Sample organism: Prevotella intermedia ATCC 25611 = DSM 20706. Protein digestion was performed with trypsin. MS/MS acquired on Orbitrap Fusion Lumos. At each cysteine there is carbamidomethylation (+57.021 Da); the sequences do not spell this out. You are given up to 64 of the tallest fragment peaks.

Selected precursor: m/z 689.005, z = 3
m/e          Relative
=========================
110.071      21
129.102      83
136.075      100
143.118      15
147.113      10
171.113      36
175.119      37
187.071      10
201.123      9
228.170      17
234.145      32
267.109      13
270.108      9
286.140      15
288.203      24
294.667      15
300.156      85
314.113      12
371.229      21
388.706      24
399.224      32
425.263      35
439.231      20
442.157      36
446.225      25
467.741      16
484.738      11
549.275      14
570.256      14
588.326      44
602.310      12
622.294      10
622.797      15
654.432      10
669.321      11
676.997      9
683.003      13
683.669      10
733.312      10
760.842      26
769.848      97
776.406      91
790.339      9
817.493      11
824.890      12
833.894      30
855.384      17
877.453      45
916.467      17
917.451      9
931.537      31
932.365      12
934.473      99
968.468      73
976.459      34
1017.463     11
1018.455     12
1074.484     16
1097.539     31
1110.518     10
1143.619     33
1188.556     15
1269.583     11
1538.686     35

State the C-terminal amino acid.
Arginine (R).

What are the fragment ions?
  175.119 y_1+
  288.203 y_2+
  425.263 y_3+
  588.326 y_4+
  294.667 y_4++
  776.406 y_6+
  388.706 y_6++
  877.453 y_7+
  439.231 y_7++
  934.473 y_8+
  467.741 y_8++
  1097.539 y_9+
  549.275 y_9++
  1269.583 y_11+
  1538.686 y_14+
  769.848 y_14++
  833.894 y_15++
  976.459 y_18++
  171.113 b_2+
  300.156 b_3+
  399.224 b_4+
  968.468 b_10+
  484.738 b_10++
  1188.556 b_12+
  916.467 y_8-H2O+
  917.451 y_8-NH3+
  760.842 y_14-H2O++
  824.890 y_15-H2O++
  143.118 a_2+
  371.229 a_4+
  683.003 precursor-H2O+++
  187.071 int. GE
  228.170 int. VK
  270.108 int. PGN[Deamidated]
  286.140 int. GEV
  442.157 int. PGN[Deamidated]GD
  110.071 immonium H
  136.075 immonium Y

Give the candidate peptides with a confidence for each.
LGEVKPGN[Deamidated]GDYGTSTYHIR
Confidence in the match: high

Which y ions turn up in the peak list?
y1, y2, y3, y4, y6, y7, y8, y9, y11, y14, y15 and y18.